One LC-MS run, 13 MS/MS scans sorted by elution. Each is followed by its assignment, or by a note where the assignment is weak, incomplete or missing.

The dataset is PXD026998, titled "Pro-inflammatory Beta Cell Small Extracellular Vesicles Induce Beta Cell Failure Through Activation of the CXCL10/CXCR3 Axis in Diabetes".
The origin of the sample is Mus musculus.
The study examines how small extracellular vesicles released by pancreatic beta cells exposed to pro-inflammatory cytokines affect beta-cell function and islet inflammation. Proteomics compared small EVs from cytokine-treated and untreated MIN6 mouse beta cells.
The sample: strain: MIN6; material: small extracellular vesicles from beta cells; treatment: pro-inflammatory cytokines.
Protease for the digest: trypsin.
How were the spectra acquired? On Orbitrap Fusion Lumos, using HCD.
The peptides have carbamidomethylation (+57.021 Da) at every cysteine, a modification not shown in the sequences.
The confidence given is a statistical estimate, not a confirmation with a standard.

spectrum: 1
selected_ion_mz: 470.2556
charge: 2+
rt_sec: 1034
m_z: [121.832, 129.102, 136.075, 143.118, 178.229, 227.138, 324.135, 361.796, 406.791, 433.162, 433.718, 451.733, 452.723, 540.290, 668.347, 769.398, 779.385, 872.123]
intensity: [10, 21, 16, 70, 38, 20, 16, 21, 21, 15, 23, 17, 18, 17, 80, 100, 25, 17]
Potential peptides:
1. LGDRPEPR: fair, 75%
Matched peaks: a2 at 143.118 | b6 at 668.347 | y6 at 769.398

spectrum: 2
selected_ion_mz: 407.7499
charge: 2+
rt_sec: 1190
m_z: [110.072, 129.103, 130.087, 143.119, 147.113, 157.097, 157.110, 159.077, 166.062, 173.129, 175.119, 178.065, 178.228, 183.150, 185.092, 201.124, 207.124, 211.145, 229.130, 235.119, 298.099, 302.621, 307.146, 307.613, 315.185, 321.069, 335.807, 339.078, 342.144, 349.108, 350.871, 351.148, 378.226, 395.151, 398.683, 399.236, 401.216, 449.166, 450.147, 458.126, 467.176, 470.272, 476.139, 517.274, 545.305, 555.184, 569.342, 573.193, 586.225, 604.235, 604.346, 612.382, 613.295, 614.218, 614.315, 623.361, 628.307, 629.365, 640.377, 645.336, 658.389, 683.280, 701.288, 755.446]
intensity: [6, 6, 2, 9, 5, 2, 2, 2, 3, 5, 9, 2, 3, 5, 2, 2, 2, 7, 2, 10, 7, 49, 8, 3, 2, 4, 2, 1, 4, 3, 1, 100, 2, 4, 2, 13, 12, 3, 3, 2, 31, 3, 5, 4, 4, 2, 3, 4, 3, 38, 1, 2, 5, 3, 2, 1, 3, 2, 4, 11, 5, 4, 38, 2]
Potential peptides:
1. RIAEVAR: good, 85%
Monoisotopic mass: 813.4821 Da; Share of listed intensity explained: 9%; Cleavages seen: 5 of 6; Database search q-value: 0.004; Residues the ladder does not order: A3-E4
Matched peaks: y1-H2O at 157.110 | y1 at 175.119 | y2-NH3 at 229.130 | prec-NH3²⁺ at 399.236 | b4 at 470.272 | y5 at 545.305 | b5 at 569.342 | a6 at 612.382 | b6 at 640.377 | y6 at 658.389

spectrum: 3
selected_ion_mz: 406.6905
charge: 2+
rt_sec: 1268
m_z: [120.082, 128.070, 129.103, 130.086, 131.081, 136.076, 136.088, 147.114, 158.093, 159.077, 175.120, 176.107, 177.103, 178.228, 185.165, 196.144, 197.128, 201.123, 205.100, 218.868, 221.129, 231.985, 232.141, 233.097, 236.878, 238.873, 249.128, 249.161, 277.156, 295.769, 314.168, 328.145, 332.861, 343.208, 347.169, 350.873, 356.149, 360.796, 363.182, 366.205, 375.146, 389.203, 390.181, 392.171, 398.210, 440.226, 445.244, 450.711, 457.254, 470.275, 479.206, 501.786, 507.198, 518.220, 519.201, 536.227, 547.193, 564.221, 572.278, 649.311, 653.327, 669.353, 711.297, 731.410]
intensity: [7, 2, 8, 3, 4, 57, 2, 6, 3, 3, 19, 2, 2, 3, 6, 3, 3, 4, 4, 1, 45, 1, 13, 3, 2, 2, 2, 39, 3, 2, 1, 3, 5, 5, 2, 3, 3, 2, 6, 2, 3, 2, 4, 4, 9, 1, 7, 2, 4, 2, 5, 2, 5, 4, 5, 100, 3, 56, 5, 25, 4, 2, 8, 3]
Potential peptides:
1. YLGSCGR: firm, 99%
Monoisotopic mass: 811.3647 Da; Share of listed intensity explained: 51%; Cleavages seen: 6 of 6; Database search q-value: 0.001; Residues the ladder does not order: none
Matched peaks: immonium Y at 136.076 | y1-NH3 at 158.093 | y1 at 175.120 | y2 at 232.141 | a2 at 249.161 | b2 at 277.156 | y3-NH3 at 375.146 | y3 at 392.171 | y4 at 479.206 | y5-H2O at 518.220 | y5-NH3 at 519.201 | y5 at 536.227 | y6 at 649.311

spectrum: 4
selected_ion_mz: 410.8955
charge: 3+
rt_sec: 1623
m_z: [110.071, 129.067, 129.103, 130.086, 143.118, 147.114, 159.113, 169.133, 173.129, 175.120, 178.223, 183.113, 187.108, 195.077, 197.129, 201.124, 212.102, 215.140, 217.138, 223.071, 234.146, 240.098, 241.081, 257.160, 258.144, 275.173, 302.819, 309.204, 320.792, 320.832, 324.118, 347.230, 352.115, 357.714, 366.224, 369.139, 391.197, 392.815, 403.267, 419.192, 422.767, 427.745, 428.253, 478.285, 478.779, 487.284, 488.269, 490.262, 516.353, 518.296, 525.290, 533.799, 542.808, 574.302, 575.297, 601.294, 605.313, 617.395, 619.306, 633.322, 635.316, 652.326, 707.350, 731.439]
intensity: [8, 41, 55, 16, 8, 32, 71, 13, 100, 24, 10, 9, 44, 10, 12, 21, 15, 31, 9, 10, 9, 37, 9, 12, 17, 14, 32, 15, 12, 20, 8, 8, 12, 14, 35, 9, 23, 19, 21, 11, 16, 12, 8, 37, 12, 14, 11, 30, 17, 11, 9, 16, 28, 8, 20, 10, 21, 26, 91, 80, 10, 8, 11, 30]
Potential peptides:
1. EQELNTLKQK: firm, 99%
Monoisotopic mass: 1229.6616 Da; Share of listed intensity explained: 33%; Cleavages seen: 8 of 9; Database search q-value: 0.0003; Residues the ladder does not order: E1-Q2
Matched peaks: y1-H2O at 129.103 | y1-NH3 at 130.086 | y1 at 147.114 | b2-H2O at 240.098 | b2-NH3 at 241.081 | y2-H2O at 257.160 | y2-NH3 at 258.144 | y2 at 275.173 | y5²⁺ at 309.204 | y6-NH3²⁺ at 357.714 | y6²⁺ at 366.224 | b3-H2O at 369.139 | y3 at 403.267 | y7²⁺ at 422.767 | y8-H2O²⁺ at 478.285 | y8-NH3²⁺ at 478.779 | y8²⁺ at 487.284 | y4 at 516.353 | y9-NH3²⁺ at 542.808 | y5 at 617.395 | y6 at 731.439

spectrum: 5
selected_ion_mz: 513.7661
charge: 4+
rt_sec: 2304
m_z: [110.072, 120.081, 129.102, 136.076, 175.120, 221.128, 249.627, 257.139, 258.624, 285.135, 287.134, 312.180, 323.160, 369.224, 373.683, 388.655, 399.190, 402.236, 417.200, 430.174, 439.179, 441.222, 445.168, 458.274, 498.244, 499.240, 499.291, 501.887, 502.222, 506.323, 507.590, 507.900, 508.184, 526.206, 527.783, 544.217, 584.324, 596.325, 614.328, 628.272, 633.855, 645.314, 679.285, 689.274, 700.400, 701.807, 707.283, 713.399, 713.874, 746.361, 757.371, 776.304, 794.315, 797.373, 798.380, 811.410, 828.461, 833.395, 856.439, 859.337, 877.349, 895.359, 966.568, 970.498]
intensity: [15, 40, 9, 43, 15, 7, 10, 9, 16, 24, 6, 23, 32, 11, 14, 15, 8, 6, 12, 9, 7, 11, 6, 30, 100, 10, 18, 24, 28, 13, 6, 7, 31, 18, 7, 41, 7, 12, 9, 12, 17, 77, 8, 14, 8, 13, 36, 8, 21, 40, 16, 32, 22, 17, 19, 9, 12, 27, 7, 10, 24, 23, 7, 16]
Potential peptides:
1. FHCVGGSVQNPEKIPPTGK: good, 90%
Monoisotopic mass: 2051.0258 Da; Share of listed intensity explained: 12%; Cleavages seen: 5 of 18; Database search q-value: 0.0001; Residues the ladder does not order: F1-H2, V4-N10, P11-I14, P16-K19
Matched peaks: immonium H at 110.072 | immonium F at 120.081 | y1-H2O at 129.102 | a2 at 257.139 | b2 at 285.135 | y4 at 402.236 | b3 at 445.168 | y5 at 499.291 | y11-NH3²⁺ at 596.325 | y9 at 966.568
Probably mixed in: HFDGSYSTFGEHR [z=3] - y1 at 175.120 | y2 at 312.180 | y3 at 441.222 | y4 at 498.244 | b5 at 544.217 | y5 at 645.314 | b6 at 707.283 | y6 at 746.361 | b7 at 794.315 | y7 at 833.395 | b8 at 895.359

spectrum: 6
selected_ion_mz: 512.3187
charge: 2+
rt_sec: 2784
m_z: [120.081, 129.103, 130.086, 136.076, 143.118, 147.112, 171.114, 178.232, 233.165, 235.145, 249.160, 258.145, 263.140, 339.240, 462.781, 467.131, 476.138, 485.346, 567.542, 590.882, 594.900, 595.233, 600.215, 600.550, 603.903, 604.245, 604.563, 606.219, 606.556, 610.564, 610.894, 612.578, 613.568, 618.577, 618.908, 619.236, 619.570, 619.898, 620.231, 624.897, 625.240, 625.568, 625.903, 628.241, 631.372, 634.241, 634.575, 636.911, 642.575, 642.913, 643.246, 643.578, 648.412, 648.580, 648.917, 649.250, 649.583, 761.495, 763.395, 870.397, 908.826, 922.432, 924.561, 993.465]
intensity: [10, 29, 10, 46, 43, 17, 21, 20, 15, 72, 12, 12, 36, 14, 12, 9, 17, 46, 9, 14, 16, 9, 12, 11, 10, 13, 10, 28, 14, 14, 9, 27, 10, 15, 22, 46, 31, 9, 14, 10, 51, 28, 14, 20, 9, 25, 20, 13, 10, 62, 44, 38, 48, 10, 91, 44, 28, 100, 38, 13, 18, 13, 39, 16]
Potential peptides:
1. VYIYPLKK: firm, 99%
Monoisotopic mass: 1022.6165 Da; Share of listed intensity explained: 30%; Cleavages seen: 5 of 7; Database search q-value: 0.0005; Residues the ladder does not order: P5-K7
Matched peaks: y1-H2O at 129.103 | y1-NH3 at 130.086 | immonium Y at 136.076 | y1 at 147.112 | a2 at 235.145 | b2 at 263.140 | int(PLK) at 339.240 | y7²⁺ at 462.781 | y4 at 485.346 | y5-NH3 at 631.372 | y5 at 648.412 | y6 at 761.495 | y7 at 924.561

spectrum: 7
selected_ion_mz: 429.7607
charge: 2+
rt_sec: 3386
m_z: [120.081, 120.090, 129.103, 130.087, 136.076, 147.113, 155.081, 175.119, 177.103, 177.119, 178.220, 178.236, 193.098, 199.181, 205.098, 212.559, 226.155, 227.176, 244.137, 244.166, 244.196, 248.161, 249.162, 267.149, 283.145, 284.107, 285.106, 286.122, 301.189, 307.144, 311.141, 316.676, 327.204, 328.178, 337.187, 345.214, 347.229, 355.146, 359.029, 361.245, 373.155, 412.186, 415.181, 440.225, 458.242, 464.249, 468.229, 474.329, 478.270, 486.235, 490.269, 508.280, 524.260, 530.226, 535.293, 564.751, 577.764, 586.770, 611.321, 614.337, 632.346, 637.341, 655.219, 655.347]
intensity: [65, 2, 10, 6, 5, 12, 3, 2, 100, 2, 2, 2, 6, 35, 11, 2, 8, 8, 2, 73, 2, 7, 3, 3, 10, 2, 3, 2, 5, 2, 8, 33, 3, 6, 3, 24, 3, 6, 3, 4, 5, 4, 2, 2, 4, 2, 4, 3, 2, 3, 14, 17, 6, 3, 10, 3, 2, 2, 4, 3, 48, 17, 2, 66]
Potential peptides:
1. LIPGMSIK: firm, 98%
Monoisotopic mass: 857.5045 Da; Share of listed intensity explained: 25%; Cleavages seen: 5 of 7; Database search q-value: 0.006; Residues the ladder does not order: S6-I7
Matched peaks: y1-H2O at 129.103 | y1-NH3 at 130.087 | y1 at 147.113 | a2 at 199.181 | b2 at 227.176 | int(PGM) at 286.122 | y6²⁺ at 316.676 | y3 at 347.229 | int(PGMS) at 373.155 | y4 at 478.270 | y5 at 535.293 | y6-H2O at 614.337 | y6 at 632.346

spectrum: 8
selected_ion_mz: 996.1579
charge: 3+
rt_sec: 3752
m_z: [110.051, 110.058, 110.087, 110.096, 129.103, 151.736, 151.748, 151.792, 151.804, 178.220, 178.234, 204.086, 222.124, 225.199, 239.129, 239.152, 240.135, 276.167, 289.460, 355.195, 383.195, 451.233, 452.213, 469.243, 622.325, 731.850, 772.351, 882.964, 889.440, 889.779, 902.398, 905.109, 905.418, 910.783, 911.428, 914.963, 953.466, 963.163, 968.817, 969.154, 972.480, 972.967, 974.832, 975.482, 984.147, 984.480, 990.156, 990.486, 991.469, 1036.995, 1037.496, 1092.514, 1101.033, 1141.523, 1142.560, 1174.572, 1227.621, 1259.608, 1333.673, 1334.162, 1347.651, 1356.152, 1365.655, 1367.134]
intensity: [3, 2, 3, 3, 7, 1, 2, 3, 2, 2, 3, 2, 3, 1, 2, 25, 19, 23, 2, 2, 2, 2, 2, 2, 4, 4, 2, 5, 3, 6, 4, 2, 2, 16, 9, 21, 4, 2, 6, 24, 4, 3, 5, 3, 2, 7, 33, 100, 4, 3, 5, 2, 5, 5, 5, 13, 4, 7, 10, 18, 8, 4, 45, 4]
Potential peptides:
1. QKPDGIFQEDGPVIHQEM[Oxidation]IGGFRDTR: good, 90%
Monoisotopic mass: 2985.4403 Da; Share of listed intensity explained: 67%; Cleavages seen: 10 of 25; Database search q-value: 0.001; Residues the ladder does not order: P3-D4, G5-I6, G11-I14, H15-D24, T25-R26
Matched peaks: b2-H2O at 239.152 | b2-NH3 at 240.135 | y2 at 276.167 | int(PDGI) at 383.195 | b4-H2O at 451.233 | b4-NH3 at 452.213 | b4 at 469.243 | b6-NH3 at 622.325 | y12²⁺ at 731.850 | y16-CH4SO²⁺ at 882.964 | y16²⁺ at 914.963 | y25³⁺ at 953.466 | y17²⁺ at 972.480 | prec-H2O³⁺ at 990.156 | prec-NH3³⁺ at 990.486 | y18²⁺ at 1036.995 | y18²⁺ isotope at 1037.496 | y19-NH3²⁺ at 1092.514 | y19²⁺ at 1101.033 | b10-NH3 at 1141.523 | y20-CH4SO²⁺ at 1142.560 | y20²⁺ at 1174.572 | y22-CH4SO²⁺ at 1227.621 | y22²⁺ at 1259.608 | b24-NH3²⁺ at 1347.651 | b24²⁺ at 1356.152 | y24²⁺ at 1365.655

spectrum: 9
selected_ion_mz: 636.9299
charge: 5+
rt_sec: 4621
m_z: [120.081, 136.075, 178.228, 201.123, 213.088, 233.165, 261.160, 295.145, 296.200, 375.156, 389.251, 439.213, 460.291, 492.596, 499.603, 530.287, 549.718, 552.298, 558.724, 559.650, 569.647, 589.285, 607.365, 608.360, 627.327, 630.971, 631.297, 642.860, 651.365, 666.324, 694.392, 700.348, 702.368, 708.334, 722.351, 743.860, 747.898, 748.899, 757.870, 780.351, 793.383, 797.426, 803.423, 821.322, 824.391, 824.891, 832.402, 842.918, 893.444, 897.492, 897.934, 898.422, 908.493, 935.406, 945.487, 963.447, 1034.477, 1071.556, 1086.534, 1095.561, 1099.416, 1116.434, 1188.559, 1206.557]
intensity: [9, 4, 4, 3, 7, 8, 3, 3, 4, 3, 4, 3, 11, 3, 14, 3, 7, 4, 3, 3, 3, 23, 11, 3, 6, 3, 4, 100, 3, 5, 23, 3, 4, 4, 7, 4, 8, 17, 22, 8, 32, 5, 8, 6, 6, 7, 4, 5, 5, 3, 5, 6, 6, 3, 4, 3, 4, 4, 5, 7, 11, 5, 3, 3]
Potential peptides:
1. VAMHLVCPSRYEAAVPDPREPGEFALLR: good, 90%
Monoisotopic mass: 3179.6008 Da; Share of listed intensity explained: 45%; Cleavages seen: 8 of 27; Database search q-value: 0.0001; Residues the ladder does not order: V1-H4, C7-E12, P16-D17, P18-R28
Matched peaks: immonium F at 120.081 | immonium Y at 136.075 | int(PD) at 213.088 | b4 at 439.213 | y13³⁺ at 499.603 | b5 at 552.298 | y11²⁺ at 642.860 | b6 at 651.365 | int(PREPGE) at 666.324 | b12²⁺ at 722.351 | y13²⁺ at 748.899 | b13²⁺ at 757.870 | b14²⁺ at 793.383 | b15²⁺ at 842.918
Probably mixed in: LFTFHADICTLPDTEK [z=3] - b2 at 261.160 | y5 at 589.285 | y6 at 702.368 | b7 at 832.402 | b8 at 945.487 | y8 at 963.447 | b10 at 1206.557

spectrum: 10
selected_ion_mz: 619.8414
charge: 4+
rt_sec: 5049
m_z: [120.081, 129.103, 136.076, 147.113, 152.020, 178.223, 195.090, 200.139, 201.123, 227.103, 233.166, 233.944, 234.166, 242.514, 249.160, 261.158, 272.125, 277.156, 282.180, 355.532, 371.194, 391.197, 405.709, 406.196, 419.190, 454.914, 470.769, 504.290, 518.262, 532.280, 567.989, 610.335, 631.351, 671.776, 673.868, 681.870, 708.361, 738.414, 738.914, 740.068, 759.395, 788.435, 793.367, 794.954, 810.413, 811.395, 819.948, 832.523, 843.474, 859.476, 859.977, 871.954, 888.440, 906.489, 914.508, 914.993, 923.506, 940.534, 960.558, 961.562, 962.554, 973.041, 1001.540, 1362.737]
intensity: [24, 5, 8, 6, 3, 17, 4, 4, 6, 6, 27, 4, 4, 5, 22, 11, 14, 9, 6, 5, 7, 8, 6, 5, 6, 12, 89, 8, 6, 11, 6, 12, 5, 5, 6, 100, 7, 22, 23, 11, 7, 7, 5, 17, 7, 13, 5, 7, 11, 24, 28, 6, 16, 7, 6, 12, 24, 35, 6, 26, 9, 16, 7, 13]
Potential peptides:
1. LFGDVVQELLPEYKEKEVVNK: good, 90%
Monoisotopic mass: 2475.3261 Da; Share of listed intensity explained: 55%; Cleavages seen: 9 of 20; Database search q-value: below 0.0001; Residues the ladder does not order: G3-V5, P11-N20
Matched peaks: immonium F at 120.081 | y1-H2O at 129.103 | immonium Y at 136.076 | y1 at 147.113 | int(PE) at 227.103 | a2 at 233.166 | b2 at 261.158 | int(GDV) at 272.125 | int(QEL) at 371.194 | y11³⁺ at 454.914 | int(PEYK) at 518.262 | b5 at 532.280 | b6 at 631.351 | y11²⁺ at 681.870 | y12²⁺ at 738.414 | y12²⁺ isotope at 738.914 | b7 at 759.395 | y20³⁺ at 788.435 | y13²⁺ at 794.954 | y14²⁺ at 859.476 | y14²⁺ isotope at 859.977 | b15-H2O²⁺ at 871.954 | b8 at 888.440 | y15-H2O²⁺ at 914.508 | y15-NH3²⁺ at 914.993 | y15²⁺ at 923.506 | y16²⁺ at 973.041 | b9 at 1001.540 | y11 at 1362.737

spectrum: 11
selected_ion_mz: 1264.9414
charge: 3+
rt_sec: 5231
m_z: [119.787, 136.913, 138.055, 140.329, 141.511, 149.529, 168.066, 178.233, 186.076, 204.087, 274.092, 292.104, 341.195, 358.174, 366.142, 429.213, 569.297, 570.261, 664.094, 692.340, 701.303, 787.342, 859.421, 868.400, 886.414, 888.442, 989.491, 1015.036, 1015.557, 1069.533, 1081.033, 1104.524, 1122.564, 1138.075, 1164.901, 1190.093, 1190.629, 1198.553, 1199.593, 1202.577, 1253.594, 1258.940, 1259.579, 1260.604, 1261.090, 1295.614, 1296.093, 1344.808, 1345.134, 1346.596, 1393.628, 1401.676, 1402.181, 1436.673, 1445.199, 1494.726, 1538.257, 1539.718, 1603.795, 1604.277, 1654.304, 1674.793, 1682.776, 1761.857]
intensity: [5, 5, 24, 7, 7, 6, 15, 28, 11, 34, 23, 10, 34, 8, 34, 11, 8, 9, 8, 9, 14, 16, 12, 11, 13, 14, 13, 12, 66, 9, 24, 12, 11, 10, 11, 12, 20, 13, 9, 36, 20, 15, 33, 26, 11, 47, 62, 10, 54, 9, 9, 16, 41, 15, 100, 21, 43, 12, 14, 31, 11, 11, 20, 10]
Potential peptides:
1. VSNGAGTMSVSLVADENPFAQGALRSEDCFILDHGK: good, 90%
Monoisotopic mass: 3791.7883 Da; Share of listed intensity explained: 48%; Cleavages seen: 18 of 35; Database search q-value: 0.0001; Residues the ladder does not order: V1-N3, A14-D15, E16-N17, P18-Q21, G22-E27, C29-I31, L32-D33, H34-K36
Matched peaks: y3 at 341.195 | b4 at 358.174 | b5 at 429.213 | y5 at 569.297 | b7-NH3 at 570.261 | b8-NH3 at 701.303 | b9-H2O at 787.342 | y15²⁺ at 859.421 | b10-H2O at 886.414 | y8 at 989.491 | y19²⁺ at 1081.033 | b12 at 1104.524 | y33³⁺ at 1164.901 | y21²⁺ at 1202.577 | prec-H2O³⁺ at 1258.940 | y23²⁺ at 1295.614 | b27²⁺ at 1345.134 | y25²⁺ at 1401.676 | y25²⁺ isotope at 1402.181 | y26-NH3²⁺ at 1436.673 | y26²⁺ at 1445.199 | y27²⁺ at 1494.726 | y28²⁺ at 1538.257 | y29²⁺ at 1603.795 | y30²⁺ at 1654.304 | y31²⁺ at 1682.776

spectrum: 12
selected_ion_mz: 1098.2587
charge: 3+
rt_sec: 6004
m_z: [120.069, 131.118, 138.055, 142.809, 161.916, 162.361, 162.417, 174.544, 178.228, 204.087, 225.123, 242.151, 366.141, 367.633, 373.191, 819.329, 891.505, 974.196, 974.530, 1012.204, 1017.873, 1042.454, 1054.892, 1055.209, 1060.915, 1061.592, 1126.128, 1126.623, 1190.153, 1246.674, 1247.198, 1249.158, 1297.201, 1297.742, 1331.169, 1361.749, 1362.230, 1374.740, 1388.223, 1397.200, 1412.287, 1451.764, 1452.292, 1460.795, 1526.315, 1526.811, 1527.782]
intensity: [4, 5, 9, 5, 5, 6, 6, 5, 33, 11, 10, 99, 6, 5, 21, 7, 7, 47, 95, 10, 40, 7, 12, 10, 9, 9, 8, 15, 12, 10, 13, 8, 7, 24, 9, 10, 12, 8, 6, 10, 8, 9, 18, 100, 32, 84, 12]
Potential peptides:
1. IQMPTETLQELLDLHRPIESEAIEVFLK: good, 90%
Monoisotopic mass: 3291.7425 Da; Share of listed intensity explained: 72%; Cleavages seen: 10 of 27; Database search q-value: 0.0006; Residues the ladder does not order: I1-Q2, L11-R16, P17-K28
Matched peaks: b2-NH3 at 225.123 | b2 at 242.151 | b3 at 373.191 | y25³⁺ at 974.196 | y25³⁺ isotope at 974.530 | y26³⁺ at 1017.873 | y18²⁺ at 1061.592 | y19²⁺ at 1126.128 | y19²⁺ isotope at 1126.623 | y20²⁺ at 1190.153 | y21²⁺ at 1246.674 | y22²⁺ at 1297.201 | y23²⁺ at 1361.749 | y12 at 1374.740 | y24²⁺ at 1412.287 | y25-H2O²⁺ at 1451.764 | y25-NH3²⁺ at 1452.292 | y25²⁺ at 1460.795 | y26²⁺ at 1526.315 | y26²⁺ isotope at 1526.811

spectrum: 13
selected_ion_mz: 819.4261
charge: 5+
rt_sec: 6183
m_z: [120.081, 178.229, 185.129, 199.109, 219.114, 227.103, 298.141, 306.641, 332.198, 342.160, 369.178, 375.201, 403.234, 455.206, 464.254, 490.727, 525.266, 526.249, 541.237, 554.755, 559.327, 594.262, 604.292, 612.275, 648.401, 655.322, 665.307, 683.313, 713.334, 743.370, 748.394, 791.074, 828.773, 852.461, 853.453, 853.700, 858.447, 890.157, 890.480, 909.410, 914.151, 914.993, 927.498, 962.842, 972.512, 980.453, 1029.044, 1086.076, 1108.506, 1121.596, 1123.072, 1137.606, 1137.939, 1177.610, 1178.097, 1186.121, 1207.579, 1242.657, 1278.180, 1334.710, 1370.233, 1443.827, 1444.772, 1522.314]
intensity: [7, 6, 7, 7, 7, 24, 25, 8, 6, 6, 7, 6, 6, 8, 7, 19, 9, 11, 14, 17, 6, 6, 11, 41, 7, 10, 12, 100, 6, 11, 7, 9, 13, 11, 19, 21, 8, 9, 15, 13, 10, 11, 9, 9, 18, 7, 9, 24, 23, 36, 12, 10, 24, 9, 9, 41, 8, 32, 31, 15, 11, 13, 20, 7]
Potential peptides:
1. HSGTSAAAPEAAGVFALALEANLDLTWRDMQHLTVLTSK: firm, 99%
Monoisotopic mass: 4092.0739 Da; Share of listed intensity explained: 81%; Cleavages seen: 20 of 38; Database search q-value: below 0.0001; Residues the ladder does not order: H1-A6, P9-E10, T26-L33, T34-K39
Matched peaks: immonium F at 120.081 | int(AL) at 185.129 | int(PE-CO) at 199.109 | int(FA) at 219.114 | int(PE) at 227.103 | int(APE) at 298.141 | b7²⁺ at 306.641 | int(FAL) at 332.198 | b8²⁺ at 342.160 | int(AAPE) at 369.178 | int(FALA) at 403.234 | b10²⁺ at 455.206 | b11²⁺ at 490.727 | int(PEAAGV) at 525.266 | b12²⁺ at 526.249 | b6 at 541.237 | b13²⁺ at 554.755 | b7-H2O at 594.262 | b14²⁺ at 604.292 | b7 at 612.275 | y6 at 648.401 | a8 at 655.322 | b8-H2O at 665.307 | b8 at 683.313 | b16²⁺ at 713.334 | y20³⁺ at 791.074 | y21³⁺ at 828.773 | y22³⁺ at 852.461 | y14²⁺ at 858.447 | y23³⁺ at 890.157 | b10 at 909.410 | y15²⁺ at 914.993 | y25³⁺ at 962.842 | y16²⁺ at 972.512 | b11 at 980.453 | y17²⁺ at 1029.044 | y18²⁺ at 1086.076 | b13 at 1108.506 | y19²⁺ at 1121.596 | y31³⁺ at 1137.606 | y31³⁺ isotope at 1137.939 | y20-NH3²⁺ at 1177.610 | y20²⁺ at 1186.121 | b14 at 1207.579 | y21²⁺ at 1242.657 | y22²⁺ at 1278.180 | y23²⁺ at 1334.710 | y24²⁺ at 1370.233